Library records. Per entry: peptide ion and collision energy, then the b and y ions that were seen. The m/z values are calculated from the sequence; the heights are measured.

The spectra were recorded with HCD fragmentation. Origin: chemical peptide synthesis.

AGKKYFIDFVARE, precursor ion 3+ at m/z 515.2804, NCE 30
736.362 [999] = y6
621.336 [669] = y5
474.267 [659] = y4
375.199 [619] = y3
462.253 [300] = b8^2+
695.388 [210] = b6
404.739 [150] = b7^2+
348.197 [90] = b6^2+
849.446 [90] = y7
808.472 [80] = b7
311.171 [70] = y5^2+
535.787 [70] = b9^2+
548.319 [70] = b5
923.499 [70] = b8
736.898 [60] = y12^2+
385.256 [50] = b4
129.066 [40] = b2
304.162 [40] = y2
644.340 [40] = y10^2+
708.388 [40] = y11^2+
237.637 [30] = y4^2+
1070.567 [30] = b9
257.161 [20] = b3
996.515 [20] = y8
1159.578 [20] = y9

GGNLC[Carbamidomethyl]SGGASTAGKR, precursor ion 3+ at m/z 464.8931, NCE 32
526.251 [999] = y11^2+
446.236 [959] = y10^2+
229.093 [769] = b3
619.352 [639] = y6
804.432 [589] = y9
891.464 [440] = y10
402.720 [420] = y9^2+
532.320 [350] = y5
431.272 [340] = y4
342.177 [320] = b4
360.235 [260] = y3
747.411 [260] = y8
115.050 [220] = b2
175.119 [220] = y1
374.209 [220] = y8^2+
690.389 [170] = y7
310.180 [150] = y6^2+
582.793 [140] = y12^2+
345.698 [70] = y7^2+
266.664 [50] = y5^2+
1051.495 [50] = y11
216.140 [40] = y4^2+
303.214 [30] = y2
502.208 [20] = b5
639.815 [20] = y13^2+

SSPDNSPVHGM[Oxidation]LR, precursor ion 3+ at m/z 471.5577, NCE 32
571.275 [999] = y10^2+
619.801 [695] = y11^2+
492.260 [594] = y4
175.071 [565] = b2
315.163 [536] = y5^2+
413.224 [536] = y7^2+
629.319 [536] = y5
513.761 [463] = y9^2+
825.440 [391] = y7
456.740 [304] = y8^2+
175.119 [130] = y1
728.387 [87] = y6
912.472 [58] = y8
288.203 [43] = y2
364.697 [43] = y6^2+
435.238 [43] = y3
1026.515 [43] = y9
1141.542 [29] = y10
663.317 [14] = y12^2+

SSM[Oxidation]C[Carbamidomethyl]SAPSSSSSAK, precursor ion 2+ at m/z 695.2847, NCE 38
750.363 [999] = y8
821.400 [280] = y9
908.432 [240] = y10
1068.463 [200] = y11
392.214 [100] = y4
566.278 [100] = y6
147.113 [80] = y1
305.182 [80] = y3
322.107 [80] = b3
479.246 [80] = y5
653.310 [80] = y7
218.150 [50] = y2
175.071 [30] = b2
375.685 [30] = y8^2+

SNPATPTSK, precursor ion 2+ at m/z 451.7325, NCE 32
351.195 [999] = y7^2+
701.383 [829] = y7
432.245 [699] = y4
202.082 [410] = b2
533.293 [390] = y5
604.330 [350] = y6
234.145 [120] = y2
147.113 [80] = y1
335.193 [50] = y3
299.135 [20] = b3

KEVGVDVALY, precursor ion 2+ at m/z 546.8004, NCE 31
798.436 [999] = b8
182.081 [739] = y1
727.398 [420] = b7
628.330 [330] = b6
911.520 [280] = b9
295.165 [240] = y2
513.303 [130] = b5
357.213 [50] = b3
414.235 [50] = b4
364.203 [40] = b7^2+

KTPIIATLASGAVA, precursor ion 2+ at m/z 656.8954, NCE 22
189.123 [999] = y2
562.837 [859] = b12^2+
1124.667 [599] = b12
612.372 [589] = b13^2+
527.319 [170] = b11^2+
553.371 [110] = b5
909.577 [90] = b9
624.408 [70] = b6
230.150 [60] = b2
404.214 [60] = y5
725.456 [60] = b7
838.540 [60] = b8
996.609 [60] = b10
1053.630 [60] = b11
440.287 [50] = b4
475.251 [50] = y6
760.420 [50] = y9
317.182 [30] = y4
455.292 [30] = b9^2+
498.808 [30] = b10^2+
588.335 [30] = y7
689.383 [30] = y8
873.504 [20] = y10
1083.641 [20] = y12
260.160 [10] = y3
419.773 [10] = b8^2+

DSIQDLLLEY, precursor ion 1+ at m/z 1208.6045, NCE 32
559.236 [999] = b5
672.320 [699] = b6
444.209 [470] = b4
316.150 [370] = b3
785.404 [310] = b7
203.066 [90] = b2
898.488 [60] = b8
311.124 [40] = y2
182.081 [10] = y1
424.208 [10] = y3
1027.531 [10] = b9

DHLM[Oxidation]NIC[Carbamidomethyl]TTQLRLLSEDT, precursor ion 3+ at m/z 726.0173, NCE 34
253.093 [999] = b2
366.177 [531] = b3
120.066 [510] = y1
627.255 [351] = b5
235.092 [330] = y2
740.340 [308] = b6
513.213 [202] = b4
750.358 [202] = b12^2+
806.900 [181] = b13^2+
863.442 [106] = b14^2+
833.436 [85] = y7
946.520 [85] = y8
370.673 [74] = b6^2+
314.131 [64] = b5^2+
900.370 [64] = b7
1074.579 [64] = y9
775.398 [53] = y13^2+
451.167 [42] = y4
677.335 [42] = y6
1028.993 [42] = b17^2+
1175.627 [42] = y10
564.251 [32] = y5
718.856 [32] = y12^2+
906.958 [32] = b15^2+
450.689 [21] = b7^2+
971.480 [21] = b16^2+

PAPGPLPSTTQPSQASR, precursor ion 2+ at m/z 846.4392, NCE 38
1159.570 [999] = y11
645.331 [240] = y6
580.289 [110] = y11^2+
1062.517 [110] = y10
874.438 [90] = y8
169.097 [80] = b2
762.394 [80] = y15^2+
975.485 [80] = y9
1426.729 [70] = y14
773.390 [60] = y7
1272.654 [60] = y12
1369.707 [60] = y13
175.119 [30] = y1
323.171 [30] = b4
1523.781 [30] = y15
333.188 [20] = y3
533.308 [20] = b6
548.279 [20] = y5
262.151 [10] = y2
461.247 [10] = y4
797.913 [10] = y16^2+

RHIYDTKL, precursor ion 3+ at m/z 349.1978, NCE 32
294.167 [999] = b2
407.251 [480] = b3
685.342 [370] = b5
147.587 [200] = b2^2+
260.197 [180] = y2
343.174 [180] = b5^2+
132.102 [160] = y1
361.245 [110] = y3
570.315 [80] = b4
476.271 [60] = y4
639.335 [50] = y5
204.129 [30] = b3^2+
285.661 [30] = b4^2+
786.389 [20] = b6
181.126 [10] = y3^2+
393.698 [10] = b6^2+

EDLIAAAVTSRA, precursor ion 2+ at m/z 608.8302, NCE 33
746.416 [999] = y8
358.161 [889] = b3
675.378 [759] = y7
604.341 [480] = y6
533.304 [290] = y5
434.236 [200] = y4
859.500 [180] = y9
245.077 [80] = b2
333.188 [50] = y3
471.245 [40] = b4
542.282 [40] = b5
613.319 [30] = b6
246.156 [20] = y2
684.356 [20] = b7

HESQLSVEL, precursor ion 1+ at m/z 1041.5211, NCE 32
267.109 [999] = b2
595.283 [899] = b5
482.199 [689] = b4
910.427 [509] = b8
682.315 [500] = b6
781.384 [400] = b7
354.141 [280] = b3

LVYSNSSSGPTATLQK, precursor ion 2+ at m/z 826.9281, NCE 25
720.852 [999] = y14^2+
213.160 [629] = b2
815.462 [569] = y8
989.526 [559] = y10
1277.633 [539] = y13
902.494 [529] = y9
1076.558 [460] = y11
489.303 [380] = y4
1190.601 [350] = y12
1440.697 [350] = y14
758.441 [320] = y7
376.223 [250] = b3
388.255 [200] = y3
275.171 [180] = y2
147.113 [150] = y1
463.255 [120] = b4
560.340 [120] = y5
664.330 [120] = b6
577.298 [80] = b5
639.320 [80] = y13^2+
595.804 [70] = y12^2+
770.386 [50] = y15^2+
1164.553 [50] = b12
751.362 [40] = b7
838.394 [40] = b8
895.416 [30] = b9
1265.601 [30] = b13
1506.743 [30] = b15
661.388 [20] = y6
1093.516 [20] = b11
1378.685 [20] = b14